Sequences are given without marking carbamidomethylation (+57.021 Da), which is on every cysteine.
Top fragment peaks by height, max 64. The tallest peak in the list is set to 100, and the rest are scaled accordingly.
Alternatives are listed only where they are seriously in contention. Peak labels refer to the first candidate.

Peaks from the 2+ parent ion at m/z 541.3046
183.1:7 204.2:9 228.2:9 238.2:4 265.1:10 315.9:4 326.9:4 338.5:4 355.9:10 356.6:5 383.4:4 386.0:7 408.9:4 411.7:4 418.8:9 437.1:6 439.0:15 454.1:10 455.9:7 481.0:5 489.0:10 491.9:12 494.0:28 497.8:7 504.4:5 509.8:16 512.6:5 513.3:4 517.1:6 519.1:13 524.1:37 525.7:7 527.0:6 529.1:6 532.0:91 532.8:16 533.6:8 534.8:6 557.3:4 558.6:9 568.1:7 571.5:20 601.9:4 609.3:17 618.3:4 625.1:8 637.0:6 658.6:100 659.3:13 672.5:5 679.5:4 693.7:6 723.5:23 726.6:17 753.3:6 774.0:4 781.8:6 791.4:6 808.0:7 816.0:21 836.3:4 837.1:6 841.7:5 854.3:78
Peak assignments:
- 228.2: b2
- 491.9: y8++
- 524.1: y4
- 532.0: precursor-H2O++
- 625.1: y5
- 854.3: y7
Top hit: VKQTTVSYR
Match confidence: 0.99
Could also be: none close
Mods: none
Formula: C47H80N14O15
Monoisotopic mass: 1080.5928 Da
Intensity explained: 29%
Source protein: DNA-binding response OmpR family regulator (C8U37_10722, A0A2T5ILF3)
Observed mass: 1080.595 Da
Order not fixed by the main ion series: Q3-T4, V6-R9

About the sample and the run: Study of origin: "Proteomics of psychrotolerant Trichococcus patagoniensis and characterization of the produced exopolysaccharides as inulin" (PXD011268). Species: Trichococcus patagoniensis. The protease used was trypsin. Precursors were fragmented using CID; instrument: LTQ Orbitrap. Fragment m/z values are accurate only to about 0.5.